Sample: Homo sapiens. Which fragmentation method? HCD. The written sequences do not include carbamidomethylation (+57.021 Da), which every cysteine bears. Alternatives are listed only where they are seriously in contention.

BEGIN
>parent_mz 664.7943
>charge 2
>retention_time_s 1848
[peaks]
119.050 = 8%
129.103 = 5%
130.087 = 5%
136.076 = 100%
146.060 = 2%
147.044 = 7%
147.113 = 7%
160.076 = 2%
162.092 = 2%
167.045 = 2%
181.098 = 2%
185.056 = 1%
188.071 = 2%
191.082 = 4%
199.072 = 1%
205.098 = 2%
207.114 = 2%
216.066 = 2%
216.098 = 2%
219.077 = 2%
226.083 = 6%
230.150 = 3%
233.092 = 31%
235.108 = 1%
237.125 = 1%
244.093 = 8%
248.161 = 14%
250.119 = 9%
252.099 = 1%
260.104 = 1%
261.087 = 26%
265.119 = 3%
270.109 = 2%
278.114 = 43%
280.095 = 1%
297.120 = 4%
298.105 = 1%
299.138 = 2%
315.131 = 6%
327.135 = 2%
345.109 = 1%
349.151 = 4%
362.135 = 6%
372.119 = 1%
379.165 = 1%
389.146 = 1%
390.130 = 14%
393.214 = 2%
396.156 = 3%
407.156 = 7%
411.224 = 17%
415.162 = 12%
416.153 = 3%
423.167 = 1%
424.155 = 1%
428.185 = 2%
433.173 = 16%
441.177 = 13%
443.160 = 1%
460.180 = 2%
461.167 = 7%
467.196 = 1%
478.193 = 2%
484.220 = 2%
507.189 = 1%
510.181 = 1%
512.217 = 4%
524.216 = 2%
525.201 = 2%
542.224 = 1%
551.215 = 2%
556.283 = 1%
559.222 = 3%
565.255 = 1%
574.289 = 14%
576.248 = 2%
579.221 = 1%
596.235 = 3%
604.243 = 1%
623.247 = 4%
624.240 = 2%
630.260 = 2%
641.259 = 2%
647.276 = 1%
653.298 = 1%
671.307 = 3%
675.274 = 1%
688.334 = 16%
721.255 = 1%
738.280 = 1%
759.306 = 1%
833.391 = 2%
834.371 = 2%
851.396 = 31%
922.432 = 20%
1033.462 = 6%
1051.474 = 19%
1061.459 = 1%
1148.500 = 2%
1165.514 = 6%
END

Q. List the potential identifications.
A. YNEAYNYYTK
Est. probability: 99%
Competing matches: none

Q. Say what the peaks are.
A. {"y1": 147.113, "y2": 248.161, "y3": 411.224, "y4": 574.289, "y5": 688.334, "y6": 851.396, "y7": 922.432, "y8": 1051.474, "y9": 1165.514, "b2": 278.114, "b3": 407.156, "b4": 478.193, "b5": 641.259, "y1-H2O": 129.103, "y1-NH3": 130.087, "y2-H2O": 230.150, "y3-H2O": 393.214, "y4-H2O": 556.283, "y5-NH3": 671.307, "y6-H2O": 833.391, "y6-NH3": 834.371, "y8-H2O": 1033.462, "y9-NH3": 1148.500, "b2-H2O": 260.104, "b2-NH3": 261.087, "b3-H2O": 389.146, "b3-NH3": 390.130, "b4-H2O": 460.180, "b4-NH3": 461.167, "b5-H2O": 623.247, "b6-NH3": 738.280, "a2": 250.119, "a3": 379.165, "internal AY-CO": 207.114, "internal NE-CO": 216.098, "internal NE-H2O": 226.083, "internal AY": 235.108, "internal YT-CO": 237.125, "internal NE": 244.093, "internal YT": 265.119, "internal NEA-H2O": 297.120, "internal YY-CO": 299.138, "internal NEA": 315.131, "internal YY": 327.135, "internal AYN": 349.151, "internal YYT": 428.185, "internal YNY": 441.177, "internal AYNY": 512.217, "internal NYYT": 542.224, "internal YNYY": 604.243, "Y immonium": 136.076}

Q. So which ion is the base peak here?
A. m/z 136.076: Y immonium, the immonium ion of tyrosine.

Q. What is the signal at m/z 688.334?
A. m/z 688.334 corresponds to y5, i.e. the last 5 residues (NYYTK), charge 1+.

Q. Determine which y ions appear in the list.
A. y1, y2, y3, y4, y5, y6, y7, y8 and y9.